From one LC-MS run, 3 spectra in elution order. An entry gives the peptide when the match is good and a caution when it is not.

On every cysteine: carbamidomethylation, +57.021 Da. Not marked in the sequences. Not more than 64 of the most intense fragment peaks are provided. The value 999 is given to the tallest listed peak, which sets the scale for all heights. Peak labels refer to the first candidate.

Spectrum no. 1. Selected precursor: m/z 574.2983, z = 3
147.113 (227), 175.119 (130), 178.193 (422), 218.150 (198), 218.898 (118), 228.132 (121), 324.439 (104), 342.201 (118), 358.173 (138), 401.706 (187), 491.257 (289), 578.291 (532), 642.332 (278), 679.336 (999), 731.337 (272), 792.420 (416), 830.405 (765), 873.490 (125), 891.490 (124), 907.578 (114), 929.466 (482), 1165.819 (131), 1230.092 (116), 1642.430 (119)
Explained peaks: 175.119 [y1+ +R]; 491.257 [y4+ +SQT]; 578.291 [y5+ +S]; 679.336 [y6+ +T]; 792.420 [y7+ +L]; 891.490 [y8+ +V]; 731.337 [b7+]; 830.405 [b8+ +V]; 929.466 [b9+ +V]
Proposed peptide: YGAD[Dehydrated]KDVVVLTSSQTR (prob. 20%); alternatively YGADKD[Dehydrated]VVVLTSSQTR (prob. 20%)
The peaks do not settle the modification site.

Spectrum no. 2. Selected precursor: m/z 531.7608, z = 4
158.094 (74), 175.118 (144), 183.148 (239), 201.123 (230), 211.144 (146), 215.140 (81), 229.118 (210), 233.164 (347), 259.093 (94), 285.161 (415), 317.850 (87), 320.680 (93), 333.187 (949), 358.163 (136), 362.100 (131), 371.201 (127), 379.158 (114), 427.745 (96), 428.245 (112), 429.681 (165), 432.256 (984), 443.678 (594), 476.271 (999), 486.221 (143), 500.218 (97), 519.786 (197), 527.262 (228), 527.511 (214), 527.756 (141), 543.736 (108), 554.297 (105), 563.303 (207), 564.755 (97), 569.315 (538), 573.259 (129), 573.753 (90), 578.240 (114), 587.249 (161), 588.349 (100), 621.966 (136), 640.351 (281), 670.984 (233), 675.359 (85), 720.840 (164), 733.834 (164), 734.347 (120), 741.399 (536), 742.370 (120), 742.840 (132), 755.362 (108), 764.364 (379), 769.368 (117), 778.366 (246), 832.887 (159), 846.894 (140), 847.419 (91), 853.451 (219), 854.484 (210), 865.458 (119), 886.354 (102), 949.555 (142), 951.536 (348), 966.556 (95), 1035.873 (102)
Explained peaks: 175.118 [y1+ +R]; 333.187 [y3+ +TG]; 432.256 [y4+ +V]; 569.315 [y5+ +H]; 285.161 [y5++]; 640.351 [y6+ +A]; 320.680 [y6++]; 741.399 [y7+ +T]; 371.201 [y7++]; 854.484 [y8+ +L]; 427.745 [y8++]; 951.536 [y9+ +P]; 476.271 [y9++]; 317.850 [y9+++]; 519.786 [y10++ +S]; 563.303 [y11++ +S]; 621.966 [y17+++]; 670.984 [y18+++ +F]; 886.354 [b7+]; 846.894 [b15++]; 158.094 [y1-NH3+]; 554.297 [y11-H2O++]; 675.359 [y13-H2O++]; 233.164 [a2+]; 527.262 [precursor-H2O++++]; 183.148 [int. PL-CO]; 201.123 [int. TV]; 211.144 [int. PL]; 215.140 [int. LT]; 229.118 [int. VE]; 259.093 [int. EE]; 358.163 [int. VEE]; 527.511 [precursor-H2O++++ 13C]
Proposed peptide: LFETVEELSSPLTAHVTGR plus a calcium ion in place of two protons (+37.947 Da), site not determined (prob. 90%)
Protein match: Retinoid isomerohydrolase (RPE65, Q16518)
Protein positions: 15-33

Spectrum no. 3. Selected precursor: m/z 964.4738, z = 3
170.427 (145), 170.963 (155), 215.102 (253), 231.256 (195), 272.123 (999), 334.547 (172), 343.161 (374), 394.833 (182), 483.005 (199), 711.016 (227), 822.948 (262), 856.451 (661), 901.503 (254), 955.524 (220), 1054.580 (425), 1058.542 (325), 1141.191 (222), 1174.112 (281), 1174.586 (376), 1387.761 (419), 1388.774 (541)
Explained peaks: 856.451 [y8+]; 955.524 [y9+ +V]; 1054.580 [y10+ +V]; 1387.761 [y13+ +PHV]; 822.948 [y16++ +GVT]; 1058.542 [y20++]; 1174.112 [y23++ +GSS]; 215.102 [b2+ +[Formyl]-SV]; 272.123 [b3+ +G]; 343.161 [b4+ +A]; 1388.774 [y13+ 13C]
Proposed peptide: [Formyl]-SVGASDGSSWEGVGVTPHVVVPAEEALAR (prob. 35%); alternatively S[Formyl]VGASDGSSWEGVGVTPHVVVPAEEALAR (prob. 5%)
The peaks do not settle the modification site.

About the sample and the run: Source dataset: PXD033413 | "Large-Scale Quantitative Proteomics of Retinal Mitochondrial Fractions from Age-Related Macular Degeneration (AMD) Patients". Derived from Homo sapiens. Sample conditions: material: retinal pigment epithelium, organelle-enriched fraction; clinical group: early AMD (Minnesota Grading System stage 2). Cleaved with trypsin. Instrument: Orbitrap Fusion Lumos.